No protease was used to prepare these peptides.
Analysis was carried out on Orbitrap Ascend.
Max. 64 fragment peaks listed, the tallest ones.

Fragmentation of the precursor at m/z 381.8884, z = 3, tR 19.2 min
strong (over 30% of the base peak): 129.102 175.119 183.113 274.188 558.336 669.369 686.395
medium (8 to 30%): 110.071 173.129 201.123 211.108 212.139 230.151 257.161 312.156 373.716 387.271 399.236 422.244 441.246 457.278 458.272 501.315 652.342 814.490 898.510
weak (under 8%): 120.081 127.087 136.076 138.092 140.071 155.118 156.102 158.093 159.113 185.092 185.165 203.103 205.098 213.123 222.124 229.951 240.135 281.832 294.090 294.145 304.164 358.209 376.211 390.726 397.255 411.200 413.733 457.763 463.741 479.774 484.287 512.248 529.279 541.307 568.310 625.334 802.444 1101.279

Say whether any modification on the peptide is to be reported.
No, there is none to report.

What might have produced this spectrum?
1. EVTKQGNIVR: very strong

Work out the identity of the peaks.
158.09 [y1-NH3+], 175.12 [y1+], 201.12 [a2+], 211.11 [b2-H2O+], 212.14 [internal TK-H2O], 230.15 [internal TK], 257.16 [y2-NH3+], 274.19 [y2+], 312.16 [b3-H2O+], 358.21 [internal TKQ], 376.21 [p-NH3+++], 387.27 [y3+], 399.24 [y7-NH3++], 457.28 [internal VTKQ], 458.27 [y8++], 484.29 [y4-NH3+], 501.32 [y4+], 541.31 [y5-NH3+], 558.34 [y5+], 568.31 [b5-H2O+], 625.33 [b6-H2O+], 669.37 [y6-NH3+], 686.40 [y6+], 814.49 [y7+], 898.51 [y8-NH3+]

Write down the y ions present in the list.
y1, y2, y3, y4, y5, y6, y7 and y8.

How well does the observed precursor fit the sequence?
The m/z should be 381.8875 in theory, so the error is +2.3 ppm.

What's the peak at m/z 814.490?
The ion at m/z 814.490 is y7+, corresponding to the last 7 residues (KQGNIVR), charge 1+.

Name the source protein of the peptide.
Methionine--tRNA ligase, cytoplasmic (MARS1, P56192), residues 848 to 857.